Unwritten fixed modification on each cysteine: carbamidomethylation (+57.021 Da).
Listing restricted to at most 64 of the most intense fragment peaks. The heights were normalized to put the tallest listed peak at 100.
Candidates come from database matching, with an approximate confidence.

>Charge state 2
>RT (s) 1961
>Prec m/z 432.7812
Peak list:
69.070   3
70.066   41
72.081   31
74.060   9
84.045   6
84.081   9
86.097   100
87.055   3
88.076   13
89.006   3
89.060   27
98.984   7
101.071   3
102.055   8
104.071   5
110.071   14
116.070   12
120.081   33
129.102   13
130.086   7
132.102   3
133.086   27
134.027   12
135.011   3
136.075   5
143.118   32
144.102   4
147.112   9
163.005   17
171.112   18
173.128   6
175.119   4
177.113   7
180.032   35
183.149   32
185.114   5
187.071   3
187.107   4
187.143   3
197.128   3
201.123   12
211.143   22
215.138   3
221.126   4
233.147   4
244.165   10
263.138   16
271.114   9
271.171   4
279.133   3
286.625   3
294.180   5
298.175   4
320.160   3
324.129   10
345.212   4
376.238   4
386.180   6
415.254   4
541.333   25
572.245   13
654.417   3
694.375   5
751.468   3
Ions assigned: imm(P) at 70.066 | imm(V) at 72.081 | imm(T) at 74.060 | imm(K-NH3) at 84.081 | imm(L/I) at 86.097 | y1-H2O at 129.102 | y1-NH3 at 130.086 | y1 at 147.112 | a2 at 183.149 | b2 at 211.143 | y2 at 244.165 | y5^2 at 271.171 | internal PVT at 298.175 | y3 at 345.212 | y7^2 at 376.238 | y5 at 541.333 | y6 at 654.417 | y7 at 751.468
Rank 1: IPIPVTPK (prob. 99%)
Chemical formula: C42H73N9O10
Monoisotopic mass: 863.5480 Da
Cleavages seen: 6 of 7
Observed mass: 863.548 Da
Order not fixed by the main ion series: P4-V5

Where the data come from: Conditions of this sample: genotype: wild type; material: lung. Peptides were generated by digestion with trypsin. Acquired with HCD fragmentation.